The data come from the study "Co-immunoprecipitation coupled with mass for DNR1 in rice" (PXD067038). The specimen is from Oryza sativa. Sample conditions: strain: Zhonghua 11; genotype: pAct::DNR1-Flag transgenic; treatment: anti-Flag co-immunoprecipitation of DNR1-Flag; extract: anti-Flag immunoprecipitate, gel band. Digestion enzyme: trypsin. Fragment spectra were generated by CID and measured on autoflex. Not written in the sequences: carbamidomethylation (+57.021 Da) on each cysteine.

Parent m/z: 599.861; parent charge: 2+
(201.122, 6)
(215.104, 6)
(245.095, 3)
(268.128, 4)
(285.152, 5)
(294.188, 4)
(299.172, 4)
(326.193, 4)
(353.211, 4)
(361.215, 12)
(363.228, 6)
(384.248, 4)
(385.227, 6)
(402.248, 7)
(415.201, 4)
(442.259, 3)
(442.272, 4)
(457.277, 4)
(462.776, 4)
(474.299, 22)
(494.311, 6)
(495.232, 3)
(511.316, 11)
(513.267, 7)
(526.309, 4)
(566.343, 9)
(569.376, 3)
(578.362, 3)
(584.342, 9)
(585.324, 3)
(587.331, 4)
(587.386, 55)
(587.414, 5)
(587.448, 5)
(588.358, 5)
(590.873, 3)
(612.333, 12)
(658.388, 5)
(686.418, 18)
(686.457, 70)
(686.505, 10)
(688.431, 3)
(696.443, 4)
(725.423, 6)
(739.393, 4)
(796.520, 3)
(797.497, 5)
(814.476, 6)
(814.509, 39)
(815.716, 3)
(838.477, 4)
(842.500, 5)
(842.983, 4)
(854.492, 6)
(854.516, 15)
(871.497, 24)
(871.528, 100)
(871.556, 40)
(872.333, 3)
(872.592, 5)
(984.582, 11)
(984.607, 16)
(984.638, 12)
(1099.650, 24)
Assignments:
361.215: y3 +SVR
474.299: y4 +L
587.386: y5 +L
686.457: y6 +V
814.509: y7 +Q
871.528: y8 +G
984.607: y9 +I
1099.650: y10 +D
215.104: b2 +VD
513.267: b5 +IGQ
612.333: b6 +V
725.423: b7 +L
457.277: y4-17
569.376: y5-18
797.497: y7-17
854.516: y8-17
584.342: a6
201.122: LS internal
299.172: IGQ internal
Sequence: VDIGQVLLSVR (0.99)
Modified residues: none; Theoretical neutral mass: 1197.7081 Da; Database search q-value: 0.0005; Precursor neutral mass: 1197.707 Da